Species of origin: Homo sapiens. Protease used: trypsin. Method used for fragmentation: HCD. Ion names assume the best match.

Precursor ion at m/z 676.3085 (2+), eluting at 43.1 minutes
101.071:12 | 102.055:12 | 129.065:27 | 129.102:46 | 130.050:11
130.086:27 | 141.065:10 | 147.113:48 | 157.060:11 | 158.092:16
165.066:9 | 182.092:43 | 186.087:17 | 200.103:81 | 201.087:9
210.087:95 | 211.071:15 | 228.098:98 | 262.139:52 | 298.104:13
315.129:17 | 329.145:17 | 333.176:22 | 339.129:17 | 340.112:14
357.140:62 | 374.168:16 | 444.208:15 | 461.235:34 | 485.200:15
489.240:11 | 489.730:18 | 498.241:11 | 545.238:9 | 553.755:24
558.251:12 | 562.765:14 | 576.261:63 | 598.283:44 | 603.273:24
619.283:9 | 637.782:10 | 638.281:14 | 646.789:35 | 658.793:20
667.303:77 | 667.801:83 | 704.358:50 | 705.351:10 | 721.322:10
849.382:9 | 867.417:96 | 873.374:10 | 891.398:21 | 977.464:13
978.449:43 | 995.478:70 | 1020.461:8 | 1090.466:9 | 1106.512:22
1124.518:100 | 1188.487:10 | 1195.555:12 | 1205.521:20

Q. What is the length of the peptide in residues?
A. 11 residues in total.

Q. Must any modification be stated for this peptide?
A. Yep: acetylation on the N-terminus.

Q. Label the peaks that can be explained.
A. 147.113 = y1, 262.139 = y2, 333.176 = y3, 461.235 = y4, 576.261 = y5, 704.358 = y6, 867.417 = y7, 995.478 = y8, 498.241 = y8++, 1124.518 = y9, 562.765 = y9++, 1195.555 = y10, 598.283 = y10++, 157.060 = b1, 228.098 = b2, 357.140 = b3, 485.200 = b4, 1090.466 = b9, 129.102 = y1-H2O, 130.086 = y1-NH3, 444.208 = y4-NH3, 558.251 = y5-H2O, 977.464 = y8-H2O, 978.449 = y8-NH3, 489.240 = y8-H2O++, 489.730 = y8-NH3++, 1106.512 = y9-H2O, 553.755 = y9-H2O++, 210.087 = b2-H2O, 211.071 = b2-NH3, 339.129 = b3-H2O, 340.112 = b3-NH3, 873.374 = b7-H2O, 1188.487 = b10-NH3, 129.065 = a1, 200.103 = a2, 329.145 = a3, 667.303 = prec-H2O++, 667.801 = prec-NH3++, 201.087 = internal AE, 315.129 = internal DQA, 101.071 = immonium Q, 102.055 = immonium E

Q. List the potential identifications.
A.
1. [Acetyl]-NAEQYKDQADK | almost certain, 99%

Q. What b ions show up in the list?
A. b1, b2, b3, b4 and b9.

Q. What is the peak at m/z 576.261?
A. The signal at m/z 576.261 is annotated y5: the last 5 residues (DQADK), charge 1+.

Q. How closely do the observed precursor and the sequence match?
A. Calculation gives m/z 676.3099, hence an error of -2.0 ppm.